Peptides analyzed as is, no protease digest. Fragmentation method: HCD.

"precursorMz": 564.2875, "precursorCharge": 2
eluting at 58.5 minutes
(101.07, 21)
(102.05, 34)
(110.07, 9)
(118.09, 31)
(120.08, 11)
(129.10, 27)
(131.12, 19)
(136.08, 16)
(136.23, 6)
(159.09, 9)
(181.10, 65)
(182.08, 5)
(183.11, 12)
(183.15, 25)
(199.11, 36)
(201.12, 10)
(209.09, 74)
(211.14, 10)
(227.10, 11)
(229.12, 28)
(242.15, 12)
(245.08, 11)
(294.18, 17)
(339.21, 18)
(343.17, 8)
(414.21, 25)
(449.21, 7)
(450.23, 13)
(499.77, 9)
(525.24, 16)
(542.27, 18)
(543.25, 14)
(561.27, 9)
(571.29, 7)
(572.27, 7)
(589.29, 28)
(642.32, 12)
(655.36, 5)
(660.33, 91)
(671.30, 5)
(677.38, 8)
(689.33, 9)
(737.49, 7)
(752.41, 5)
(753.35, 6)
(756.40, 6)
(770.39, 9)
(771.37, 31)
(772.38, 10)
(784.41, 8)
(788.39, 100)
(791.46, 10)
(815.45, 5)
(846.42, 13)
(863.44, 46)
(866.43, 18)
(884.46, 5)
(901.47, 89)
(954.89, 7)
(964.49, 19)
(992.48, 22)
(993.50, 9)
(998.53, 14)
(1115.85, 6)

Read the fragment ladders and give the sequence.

Since the precursor at m/z 564.2875 has charge 2+, its neutral mass is 1126.560 Da.

y series, read from the C-terminus, beginning at water plus a proton (19.018):
y1 118.09: +99.07 = V
y? 589.29: +471.20 = a gap, not read here
y? 660.33: +71.04 = A
y? 788.39: +128.06 = Q
y? 901.47: +113.08 = L/I
y? 998.53: +97.06 = P
Difference between MH+ and the last y ion: 129.04 = E

These singly charged ions give only part of the sequence: EPLQA{471.20}V. L is written for L/I.

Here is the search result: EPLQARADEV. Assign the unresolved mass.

- RADE: calculated 471.208, observed 471.20
Total: 1126.562 Da calculated, 1126.560 Da from the precursor.

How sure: 99%
Labelled peaks:
788.39 → y7
660.33 → y6
901.47 → y8
209.09 → b2-H2O
863.44 → b8-H2O
199.11 → a2
102.05 → a1
771.37 → y7-NH3
118.09 → y1
229.12 → y2-H2O
589.29 → y5
183.15 → int(PL-CO)
414.21 → int(ARAD)
992.48 → b9-H2O
101.07 → imm Q
339.21 → int(PLQ)
998.53 → y9
242.15 → int(LQ)
642.32 → y6-H2O
227.10 → b2
245.08 → int(DE)
211.14 → int(PL)
499.77 → y9++
770.39 → y7-H2O
343.17 → int(RAD)
572.27 → y5-NH3
571.29 → y5-H2O